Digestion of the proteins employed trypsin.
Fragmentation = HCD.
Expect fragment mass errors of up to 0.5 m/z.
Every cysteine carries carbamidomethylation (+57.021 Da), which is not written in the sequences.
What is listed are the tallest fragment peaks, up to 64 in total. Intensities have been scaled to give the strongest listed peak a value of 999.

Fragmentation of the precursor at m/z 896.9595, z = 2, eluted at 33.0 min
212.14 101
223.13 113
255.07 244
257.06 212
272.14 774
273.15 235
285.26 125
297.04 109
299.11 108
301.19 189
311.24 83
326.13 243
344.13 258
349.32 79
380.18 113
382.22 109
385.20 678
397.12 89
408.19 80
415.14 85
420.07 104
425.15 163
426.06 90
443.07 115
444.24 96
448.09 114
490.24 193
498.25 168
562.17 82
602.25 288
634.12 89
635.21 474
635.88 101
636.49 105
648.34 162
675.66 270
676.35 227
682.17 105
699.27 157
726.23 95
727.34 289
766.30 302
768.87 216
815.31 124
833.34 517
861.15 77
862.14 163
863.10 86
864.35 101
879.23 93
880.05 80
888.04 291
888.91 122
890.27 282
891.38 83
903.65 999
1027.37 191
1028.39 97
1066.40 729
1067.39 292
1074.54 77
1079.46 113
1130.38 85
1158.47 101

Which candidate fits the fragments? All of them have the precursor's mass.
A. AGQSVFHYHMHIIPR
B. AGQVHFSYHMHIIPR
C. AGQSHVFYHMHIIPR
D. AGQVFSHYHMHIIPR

A fits best. The counts of b and y ions that match are 20 for A, 16 for B, 17 for C and 17 for D.

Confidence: 99%
Ion assignments:
255.07 y_2-NH3
257.06 b_3
272.14 y_2
326.13 b_4-H2O
344.13 b_4
385.20 y_3
415.14 a_5
425.15 b_5-H2O
443.07 b_5
498.25 y_4
562.17 a_6
602.25 y_9 2+
635.21 y_5
727.34 b_7
766.30 y_6
768.87 y_12 2+
833.34 y_13 2+
861.15 y_14 2+
888.04 precursor-H2O 2+
890.27 b_8
891.38 b_8 M+1
903.65 y_7
1027.37 b_9
1028.39 b_9 M+1
1066.40 y_8
1067.39 y_8 M+1
1158.47 b_10